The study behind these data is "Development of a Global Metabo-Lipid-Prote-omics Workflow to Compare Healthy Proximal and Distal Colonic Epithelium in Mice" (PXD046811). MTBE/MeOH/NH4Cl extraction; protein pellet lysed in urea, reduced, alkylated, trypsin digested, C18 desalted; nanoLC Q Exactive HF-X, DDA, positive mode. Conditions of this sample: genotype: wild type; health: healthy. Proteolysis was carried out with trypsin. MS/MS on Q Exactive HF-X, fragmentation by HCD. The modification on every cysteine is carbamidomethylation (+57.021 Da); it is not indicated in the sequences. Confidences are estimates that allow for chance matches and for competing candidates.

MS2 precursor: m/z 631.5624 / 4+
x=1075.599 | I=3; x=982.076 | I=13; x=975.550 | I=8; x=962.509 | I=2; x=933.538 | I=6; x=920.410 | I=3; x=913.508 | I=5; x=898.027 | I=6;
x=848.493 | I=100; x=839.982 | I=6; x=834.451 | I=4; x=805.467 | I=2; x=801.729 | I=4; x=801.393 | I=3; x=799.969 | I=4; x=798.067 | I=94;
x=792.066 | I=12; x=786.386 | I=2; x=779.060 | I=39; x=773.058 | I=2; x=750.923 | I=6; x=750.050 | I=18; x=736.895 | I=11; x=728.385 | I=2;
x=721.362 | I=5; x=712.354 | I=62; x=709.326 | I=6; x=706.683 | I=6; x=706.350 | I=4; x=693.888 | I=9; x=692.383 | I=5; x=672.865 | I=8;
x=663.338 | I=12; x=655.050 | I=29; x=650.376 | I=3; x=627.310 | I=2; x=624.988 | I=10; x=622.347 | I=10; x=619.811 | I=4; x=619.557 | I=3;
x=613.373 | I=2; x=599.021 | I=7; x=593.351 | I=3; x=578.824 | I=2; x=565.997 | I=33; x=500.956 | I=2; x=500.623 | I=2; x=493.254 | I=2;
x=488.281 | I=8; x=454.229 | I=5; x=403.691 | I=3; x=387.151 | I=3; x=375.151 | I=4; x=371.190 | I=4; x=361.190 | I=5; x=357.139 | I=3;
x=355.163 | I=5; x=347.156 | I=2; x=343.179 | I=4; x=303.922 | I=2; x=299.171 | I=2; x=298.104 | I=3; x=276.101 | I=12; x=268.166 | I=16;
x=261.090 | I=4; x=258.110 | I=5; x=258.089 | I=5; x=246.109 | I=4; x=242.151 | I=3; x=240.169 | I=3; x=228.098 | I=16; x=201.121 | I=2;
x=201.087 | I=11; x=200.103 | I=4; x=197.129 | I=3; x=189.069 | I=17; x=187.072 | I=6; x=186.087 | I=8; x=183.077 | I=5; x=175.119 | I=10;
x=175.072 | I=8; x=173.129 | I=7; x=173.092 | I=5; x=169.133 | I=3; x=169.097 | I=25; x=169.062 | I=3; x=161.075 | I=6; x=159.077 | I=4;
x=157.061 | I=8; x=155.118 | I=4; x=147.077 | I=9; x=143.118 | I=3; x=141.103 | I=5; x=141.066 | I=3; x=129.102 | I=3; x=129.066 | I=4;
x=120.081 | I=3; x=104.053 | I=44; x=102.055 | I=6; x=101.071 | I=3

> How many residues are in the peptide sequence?
Residue count: 23.

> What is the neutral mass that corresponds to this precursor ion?
Using (m/z − 1.00728) × 4, the mass is 2522.220 Da.

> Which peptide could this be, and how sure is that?
* MGSIFDREDQTSSRPGSLAALER (99%)

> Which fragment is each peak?
101.071 [Q immonium], 102.055 [E immonium], 104.053 [M immonium], 120.081 [F immonium], 147.077 [internal SS-CO], 157.061 [internal SS-H2O], 161.075 [a2], 175.072 [internal SS], 175.119 [y1], 189.069 [b2], 258.089 [b3-H2O], 276.101 [b3], 488.281 [y4], 578.824 [y11²⁺], 622.347 [y12²⁺], 624.988 [y17³⁺], 627.310 [precursor-NH3⁴⁺], 663.338 [y18³⁺], 672.865 [y13²⁺], 712.354 [y19³⁺], 728.385 [y14-NH3²⁺], 736.895 [y14²⁺], 750.050 [y20³⁺], 779.060 [y21³⁺], 798.067 [y22³⁺], 913.508 [y9]

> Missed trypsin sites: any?
The chain stayed uncut after R7, which makes 1.